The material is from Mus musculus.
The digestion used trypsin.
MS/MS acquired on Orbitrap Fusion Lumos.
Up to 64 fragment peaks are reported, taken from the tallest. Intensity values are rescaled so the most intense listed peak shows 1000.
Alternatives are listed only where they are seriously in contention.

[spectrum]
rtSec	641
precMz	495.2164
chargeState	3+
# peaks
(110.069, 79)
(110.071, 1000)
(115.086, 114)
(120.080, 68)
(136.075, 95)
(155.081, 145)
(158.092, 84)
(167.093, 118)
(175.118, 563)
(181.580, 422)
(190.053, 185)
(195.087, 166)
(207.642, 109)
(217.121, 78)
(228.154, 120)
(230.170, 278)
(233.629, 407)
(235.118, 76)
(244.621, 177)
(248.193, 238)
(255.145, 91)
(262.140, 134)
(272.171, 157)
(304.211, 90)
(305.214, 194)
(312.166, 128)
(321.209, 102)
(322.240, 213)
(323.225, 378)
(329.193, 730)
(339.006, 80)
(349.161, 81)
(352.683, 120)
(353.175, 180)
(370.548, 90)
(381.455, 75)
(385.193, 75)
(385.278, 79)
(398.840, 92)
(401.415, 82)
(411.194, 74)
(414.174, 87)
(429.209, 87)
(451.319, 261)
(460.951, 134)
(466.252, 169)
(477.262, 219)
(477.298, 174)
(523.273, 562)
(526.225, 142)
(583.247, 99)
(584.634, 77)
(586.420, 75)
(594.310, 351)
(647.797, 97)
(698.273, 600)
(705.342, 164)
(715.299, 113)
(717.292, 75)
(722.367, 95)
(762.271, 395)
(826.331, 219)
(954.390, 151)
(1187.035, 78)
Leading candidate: [+42.0106]-M[+15.9949]ERDGDQAGHGPR (confidence 99%)
Elemental formula: C57H90N22O23S; Theoretical neutral mass: 1482.6270 Da; Explained intensity: 59%; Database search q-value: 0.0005; Protein match: Ectonucleotide pyrophosphatase/phosphodiesterase family member 1 (Enpp1, P06802); Position in protein: 1-13; Protein's organism: Mus musculus; Measured neutral mass: 1482.627 Da; Order not shown by the fragments: E2-D6
Peak assignments:
Imm-H 110.07
internal-GP 155.08
y1-17 158.09
internal-GH-28 167.09
y1 175.12
b1 190.05
internal-GH 195.09
y4^2 233.63
y2-17 255.15
y5^2 262.14
y2 272.17
y3-17 312.17
y3 329.19
internal-GHGP 349.16
y7-17^2 353.18
y4 466.25
y5 523.27
b4-64 526.23
b5-64 583.25
y6 594.31
y12^2 647.80
b6-64 698.27
y7-17 705.34
y7 722.37
b6 762.27
b7-64 826.33
b9-64 954.39